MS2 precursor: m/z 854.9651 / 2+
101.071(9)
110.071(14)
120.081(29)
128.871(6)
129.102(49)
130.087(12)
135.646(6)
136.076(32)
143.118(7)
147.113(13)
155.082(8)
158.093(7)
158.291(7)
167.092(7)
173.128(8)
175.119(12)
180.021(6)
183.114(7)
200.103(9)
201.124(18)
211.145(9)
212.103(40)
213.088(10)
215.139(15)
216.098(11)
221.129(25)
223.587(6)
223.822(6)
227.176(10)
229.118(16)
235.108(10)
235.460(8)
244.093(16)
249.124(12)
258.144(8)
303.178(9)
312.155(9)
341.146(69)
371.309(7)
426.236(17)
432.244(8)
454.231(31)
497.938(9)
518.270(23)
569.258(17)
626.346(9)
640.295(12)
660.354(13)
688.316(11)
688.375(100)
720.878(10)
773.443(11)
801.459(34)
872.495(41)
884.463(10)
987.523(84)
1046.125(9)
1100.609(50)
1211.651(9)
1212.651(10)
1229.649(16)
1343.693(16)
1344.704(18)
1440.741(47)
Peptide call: [Acetyl]-ILPNEIDAIGITNQR, probability 0.99
Share of listed intensity explained: 51%
Identified fragments:
y1: 175.119
y2: 303.178
y4: 518.270
y6: 688.375
y7: 801.459
y8: 872.495
y9: 987.523
y10: 1100.609
y11: 1229.649
y12: 1343.693
y13: 1440.741
y13²⁺: 720.878
y1-NH3: 158.093
internal PNE: 341.146
internal LPNE: 454.231
internal PNEID: 569.258
internal PNEIDA: 640.295
immonium Q: 101.071
y12 M+1: 1344.704

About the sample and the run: The origin of the sample is Borreliella burgdorferi. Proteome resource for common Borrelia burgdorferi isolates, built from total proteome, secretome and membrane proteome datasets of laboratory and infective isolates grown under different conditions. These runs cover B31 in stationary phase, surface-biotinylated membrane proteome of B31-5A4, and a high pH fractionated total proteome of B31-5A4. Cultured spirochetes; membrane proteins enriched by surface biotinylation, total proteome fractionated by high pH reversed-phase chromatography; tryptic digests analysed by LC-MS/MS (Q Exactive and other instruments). Experimental condition: run type: fraction series; strain: B31-5A4; extract: total proteome, high pH reversed-phase fractionation; fraction: fraction 3.